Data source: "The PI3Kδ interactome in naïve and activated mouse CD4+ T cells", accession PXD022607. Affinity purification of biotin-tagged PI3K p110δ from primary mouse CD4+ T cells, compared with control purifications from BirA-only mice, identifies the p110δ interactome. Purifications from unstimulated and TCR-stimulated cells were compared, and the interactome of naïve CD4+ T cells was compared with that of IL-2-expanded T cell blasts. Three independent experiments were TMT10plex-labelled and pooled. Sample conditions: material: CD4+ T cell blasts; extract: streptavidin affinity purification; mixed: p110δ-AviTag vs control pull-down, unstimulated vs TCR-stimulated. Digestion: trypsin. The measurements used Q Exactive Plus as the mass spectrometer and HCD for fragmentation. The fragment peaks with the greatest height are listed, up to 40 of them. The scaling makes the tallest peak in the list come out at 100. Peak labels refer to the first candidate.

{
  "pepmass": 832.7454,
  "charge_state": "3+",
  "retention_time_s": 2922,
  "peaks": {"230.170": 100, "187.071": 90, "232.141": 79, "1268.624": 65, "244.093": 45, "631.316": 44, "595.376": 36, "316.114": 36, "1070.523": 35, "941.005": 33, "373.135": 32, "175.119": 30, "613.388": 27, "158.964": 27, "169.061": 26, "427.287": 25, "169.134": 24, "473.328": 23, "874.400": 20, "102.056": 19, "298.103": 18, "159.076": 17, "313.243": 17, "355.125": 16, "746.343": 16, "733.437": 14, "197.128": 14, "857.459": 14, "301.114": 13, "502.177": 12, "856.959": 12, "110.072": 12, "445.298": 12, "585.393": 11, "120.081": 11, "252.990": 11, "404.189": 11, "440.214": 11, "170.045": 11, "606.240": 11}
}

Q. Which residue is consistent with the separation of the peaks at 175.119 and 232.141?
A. Peak-to-peak difference 57.022; matches glycine (G), residue mass 57.021.

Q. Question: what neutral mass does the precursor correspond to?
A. 2495.214 Da, i.e. (m/z − 1.00728) × 3.

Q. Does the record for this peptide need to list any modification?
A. Yes. Modification(s): acetylation on the N-terminus and a TMT 6/10/11-plex tag on K10.

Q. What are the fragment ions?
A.
| m/z | ion |
|---|---|
| 175.12 | y1+ |
| 232.14 | y2+ |
| 404.19 | y4+ |
| 631.32 | y6+ |
| 746.34 | y7+ |
| 874.40 | y8+ |
| 1070.52 | y10+ |
| 1268.62 | y12+ |
| 856.96 | y14++ |
| 941.01 | y16++ |
| 187.07 | b2+ |
| 316.11 | b3+ |
| 373.14 | b4+ |
| 502.18 | b5+ |
| 169.06 | b2-H2O+ |
| 298.10 | b3-H2O+ |
| 355.13 | b4-H2O+ |
| 102.06 | a1+ |
| 159.08 | a2+ |
| 169.13 | internal PV-CO |
| 197.13 | internal PV |
| 244.09 | internal EN |
| 301.11 | internal GEN |
| 427.29 | internal SK[+229.1629]-H2O |
| 440.21 | internal PVQD |
| 445.30 | internal SK[+229.1629] |
| 613.39 | internal PASK[+229.1629] |
| 230.17 | tag ion |
| 857.46 | y14++ isotope |

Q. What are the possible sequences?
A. [+42.0106]-SGEGENPASK[+229.1629]PTPVQDVQGDGR
Estimated probability: 0.90
Alternative assignments: nothing close